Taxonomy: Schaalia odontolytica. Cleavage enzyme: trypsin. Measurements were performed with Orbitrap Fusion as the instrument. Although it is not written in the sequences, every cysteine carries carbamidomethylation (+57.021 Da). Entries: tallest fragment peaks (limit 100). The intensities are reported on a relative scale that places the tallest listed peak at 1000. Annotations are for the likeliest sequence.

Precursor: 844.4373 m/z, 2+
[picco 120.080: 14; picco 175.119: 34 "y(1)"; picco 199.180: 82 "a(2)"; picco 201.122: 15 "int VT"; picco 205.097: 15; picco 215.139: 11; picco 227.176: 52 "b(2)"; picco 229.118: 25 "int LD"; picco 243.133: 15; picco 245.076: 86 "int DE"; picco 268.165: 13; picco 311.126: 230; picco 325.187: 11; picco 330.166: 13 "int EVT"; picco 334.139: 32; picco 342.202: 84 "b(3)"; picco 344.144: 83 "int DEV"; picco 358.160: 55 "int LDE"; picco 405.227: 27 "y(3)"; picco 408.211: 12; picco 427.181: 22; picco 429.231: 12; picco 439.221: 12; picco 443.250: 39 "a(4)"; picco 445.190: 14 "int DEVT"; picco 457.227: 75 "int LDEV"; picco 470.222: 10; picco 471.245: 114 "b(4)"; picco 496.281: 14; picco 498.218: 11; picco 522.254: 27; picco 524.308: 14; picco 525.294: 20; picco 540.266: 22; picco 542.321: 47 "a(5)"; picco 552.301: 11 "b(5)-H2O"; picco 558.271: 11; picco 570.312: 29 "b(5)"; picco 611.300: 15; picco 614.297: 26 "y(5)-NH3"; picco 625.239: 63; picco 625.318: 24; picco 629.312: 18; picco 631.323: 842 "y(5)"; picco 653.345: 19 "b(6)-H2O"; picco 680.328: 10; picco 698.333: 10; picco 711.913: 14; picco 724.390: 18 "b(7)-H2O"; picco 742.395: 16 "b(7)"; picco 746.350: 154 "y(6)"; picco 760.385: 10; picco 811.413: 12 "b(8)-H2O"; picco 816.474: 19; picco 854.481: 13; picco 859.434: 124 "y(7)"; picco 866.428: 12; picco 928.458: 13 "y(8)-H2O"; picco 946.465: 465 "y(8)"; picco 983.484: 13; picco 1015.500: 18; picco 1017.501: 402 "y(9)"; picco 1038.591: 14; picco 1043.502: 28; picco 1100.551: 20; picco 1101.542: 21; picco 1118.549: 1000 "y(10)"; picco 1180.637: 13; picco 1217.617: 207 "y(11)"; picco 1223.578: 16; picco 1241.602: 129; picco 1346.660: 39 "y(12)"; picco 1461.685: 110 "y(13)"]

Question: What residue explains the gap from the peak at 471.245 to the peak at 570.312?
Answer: A residue mass of 99.068, that of valine (V), matches the observed gap of 99.067.

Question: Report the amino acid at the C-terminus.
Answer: Residue: arginine (R).

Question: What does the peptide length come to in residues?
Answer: Length: 15 residues.

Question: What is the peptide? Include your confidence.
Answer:
#1 LLDEVTASLDPEMVR [confident]

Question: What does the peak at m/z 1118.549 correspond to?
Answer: Identity of m/z 1118.549: y(10) - the last 10 residues (TASLDPEMVR), charge 1+.